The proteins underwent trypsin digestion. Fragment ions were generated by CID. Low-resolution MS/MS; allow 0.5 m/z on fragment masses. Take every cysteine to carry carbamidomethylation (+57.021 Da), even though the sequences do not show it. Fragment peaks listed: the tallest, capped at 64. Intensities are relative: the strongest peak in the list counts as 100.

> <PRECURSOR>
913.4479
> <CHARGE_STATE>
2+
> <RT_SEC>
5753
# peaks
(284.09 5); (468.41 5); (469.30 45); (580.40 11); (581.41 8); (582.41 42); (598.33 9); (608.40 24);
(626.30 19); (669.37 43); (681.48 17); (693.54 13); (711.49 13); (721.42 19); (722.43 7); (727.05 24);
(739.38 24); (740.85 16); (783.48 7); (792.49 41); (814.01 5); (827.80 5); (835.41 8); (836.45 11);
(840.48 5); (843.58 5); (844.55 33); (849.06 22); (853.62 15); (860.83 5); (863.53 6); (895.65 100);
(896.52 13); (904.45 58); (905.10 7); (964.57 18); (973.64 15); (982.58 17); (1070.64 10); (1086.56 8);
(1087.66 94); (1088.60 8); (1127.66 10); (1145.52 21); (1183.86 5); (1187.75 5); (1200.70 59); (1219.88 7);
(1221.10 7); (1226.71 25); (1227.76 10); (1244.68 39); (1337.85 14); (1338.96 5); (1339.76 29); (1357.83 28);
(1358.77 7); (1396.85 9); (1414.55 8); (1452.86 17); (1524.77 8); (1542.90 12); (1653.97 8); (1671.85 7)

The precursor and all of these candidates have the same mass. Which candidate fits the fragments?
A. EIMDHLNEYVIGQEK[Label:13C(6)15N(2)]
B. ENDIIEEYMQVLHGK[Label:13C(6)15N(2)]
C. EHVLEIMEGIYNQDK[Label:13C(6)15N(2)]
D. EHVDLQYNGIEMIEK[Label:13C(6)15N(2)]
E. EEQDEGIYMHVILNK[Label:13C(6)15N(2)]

Selected: A, EIMDHLNEYVIGQEK[Label:13C(6)15N(2)].

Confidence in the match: 99%
Ions assigned: y2 at 284.09 | y4 at 469.30 | y5 at 582.41 | y6 at 681.48 | y7 at 844.55 | y8 at 973.64 | y9 at 1087.66 | y10 at 1200.70 | y11 at 1337.85 | y11^2+ at 669.37 | y12 at 1452.86 | y12^2+ at 727.05 | y13^2+ at 792.49 | y14^2+ at 849.06 | b5 at 626.30 | b6 at 739.38 | b8 at 982.58 | b9 at 1145.52 | b10 at 1244.68 | b11 at 1357.83 | b13 at 1542.90 | b14 at 1671.85 | y9-NH3 at 1070.64 | y13-H2O^2+ at 783.48 | b5-H2O at 608.40 | b6-H2O at 721.42 | b7-H2O at 835.41 | b7-NH3 at 836.45 | b8-H2O at 964.57 | b9-H2O at 1127.66 | b10-H2O at 1226.71 | b11-H2O at 1339.76 | b12-H2O at 1396.85 | b13-H2O at 1524.77 | b14-H2O at 1653.97 | a5 at 598.33 | a6 at 711.49 | precursor-H2O^2+ at 904.45 | y9 13C at 1088.60 | b10-H2O 13C at 1227.76 | y11 13C at 1338.96 | b11 13C at 1358.77